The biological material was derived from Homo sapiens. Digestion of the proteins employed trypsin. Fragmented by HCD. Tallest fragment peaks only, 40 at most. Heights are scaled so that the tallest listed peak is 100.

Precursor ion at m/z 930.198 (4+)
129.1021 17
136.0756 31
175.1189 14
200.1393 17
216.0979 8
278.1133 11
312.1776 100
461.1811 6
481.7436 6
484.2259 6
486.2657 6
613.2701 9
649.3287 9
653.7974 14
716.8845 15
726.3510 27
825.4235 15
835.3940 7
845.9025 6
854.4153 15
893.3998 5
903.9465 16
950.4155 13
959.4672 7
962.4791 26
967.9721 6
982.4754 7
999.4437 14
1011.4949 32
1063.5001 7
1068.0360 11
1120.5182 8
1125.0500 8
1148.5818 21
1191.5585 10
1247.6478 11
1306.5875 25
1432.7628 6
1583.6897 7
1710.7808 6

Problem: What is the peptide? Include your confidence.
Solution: {"AKTGGAYGEDLGADYNLSQVC[Carbamidomethyl]DGKVSVHVIEGDHR": "firm"}

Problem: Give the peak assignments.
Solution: 312.1776 y2 | 1011.4949 y18++ | 136.0756 Imm-Y | 726.3510 y6 | 962.4791 y8 | 1306.5875 b14 | 1148.5818 y10 | 200.1393 b2 | 903.9465 y16++ | 825.4235 y7 | 716.8845 y13++ | 854.4153 y15++ | 653.7974 b14++ | 175.1189 y1 | 950.4155 b10 | 1068.0360 y19++ | 278.1133 internal YN | 1247.6478 y11 | 1191.5585 b13 | 649.3287 b7 | 613.2701 y5 | 216.0979 internal SQ | 1120.5182 b12 | 1125.0500 y20++ | 1063.5001 b11 | 835.3940 b9 | 959.4672 y17-NH3++ | 1583.6897 b16 | 1432.7628 y13 | 486.2657 b6 | 481.7436 y8++ | 967.9721 y17++ | 484.2259 y4 | 845.9025 y15-NH3++ | 461.1811 internal C[Carbamidomethyl]DGK

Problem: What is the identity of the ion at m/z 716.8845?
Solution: The annotation at m/z 716.8845 is y13++, which stands for the last 13 residues (GKVSVHVIEGDHR), charge 2+.

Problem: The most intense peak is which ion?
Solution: Identity of m/z 312.1776: y2 - the last 2 residues (HR), charge 1+.